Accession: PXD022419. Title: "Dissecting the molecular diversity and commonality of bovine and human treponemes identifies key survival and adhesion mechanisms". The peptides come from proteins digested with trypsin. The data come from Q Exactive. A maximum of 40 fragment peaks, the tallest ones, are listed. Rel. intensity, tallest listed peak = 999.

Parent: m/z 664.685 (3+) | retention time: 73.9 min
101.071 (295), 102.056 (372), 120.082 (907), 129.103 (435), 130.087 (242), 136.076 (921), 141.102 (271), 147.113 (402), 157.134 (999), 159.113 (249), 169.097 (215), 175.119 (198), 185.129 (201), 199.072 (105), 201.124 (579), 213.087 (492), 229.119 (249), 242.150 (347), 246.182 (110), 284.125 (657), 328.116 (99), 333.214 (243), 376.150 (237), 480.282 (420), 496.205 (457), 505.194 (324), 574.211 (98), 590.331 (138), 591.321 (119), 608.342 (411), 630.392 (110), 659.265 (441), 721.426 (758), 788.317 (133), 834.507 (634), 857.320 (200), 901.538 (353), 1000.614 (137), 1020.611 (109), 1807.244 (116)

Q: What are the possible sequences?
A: AIPADPDYESVLLQFSVK - very strong, 99%

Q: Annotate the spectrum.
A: 101.071 -> Imm-Q, 102.056 -> Imm-E, 120.082 -> Imm-F, 129.103 -> y1-18, 130.087 -> y1-17, 136.076 -> Imm-Y, 141.102 -> internal-PA-28, 147.113 -> y1, 157.134 -> a2, 169.097 -> internal-PA, 185.129 -> b2, 213.087 -> internal-DP, 242.150 -> internal-LQ, 246.182 -> y2, 284.125 -> internal-PAD, 328.116 -> internal-DPD, 333.214 -> y3, 376.150 -> internal-PDY, 480.282 -> y4, 496.205 -> internal-PADPD, 505.194 -> internal-PDYE, 590.331 -> y5-18, 591.321 -> y5-17, 608.342 -> y5, 659.265 -> internal-PADPDY, 721.426 -> y6, 834.507 -> y7, 1020.611 -> y9

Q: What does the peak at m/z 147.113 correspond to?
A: The ion y1 accounts for m/z 147.113: the last residue (K), charge 1+.